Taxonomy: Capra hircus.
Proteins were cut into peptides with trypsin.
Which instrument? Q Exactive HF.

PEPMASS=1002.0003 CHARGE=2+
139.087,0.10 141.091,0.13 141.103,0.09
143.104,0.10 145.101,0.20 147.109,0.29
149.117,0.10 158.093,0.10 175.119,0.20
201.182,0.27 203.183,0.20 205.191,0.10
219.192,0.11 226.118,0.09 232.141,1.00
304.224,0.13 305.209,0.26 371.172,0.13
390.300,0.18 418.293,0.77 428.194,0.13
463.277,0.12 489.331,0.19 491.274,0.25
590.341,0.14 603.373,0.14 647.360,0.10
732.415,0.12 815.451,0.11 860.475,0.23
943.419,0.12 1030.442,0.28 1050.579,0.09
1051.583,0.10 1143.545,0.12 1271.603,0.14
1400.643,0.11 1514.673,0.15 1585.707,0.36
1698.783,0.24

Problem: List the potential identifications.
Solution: [iTRAQ8plex]-IANEQISASSTYSDGR, probability 0.99

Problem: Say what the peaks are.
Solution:
| m/z | ion |
|---|---|
| 232.141 | y2 |
| 418.293 | b1 |
| 1585.707 | y15 |
| 1030.442 | y10 |
| 860.475 | b5 |
| 175.119 | y1 |
| 489.331 | b2 |
| 390.300 | a1 |
| 1514.673 | y14 |
| 603.373 | b3 |
| 1271.603 | y12 |
| 732.415 | b4 |
| 1143.545 | y11 |
| 943.419 | y9 |
| 1400.643 | y13 |
| 158.093 | y1-NH3 |

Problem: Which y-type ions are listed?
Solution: y1, y2, y9, y10, y11, y12, y13, y14 and y15.

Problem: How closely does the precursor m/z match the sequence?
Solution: The mass error is -2.5 ppm, as the calculated m/z is 1002.0028.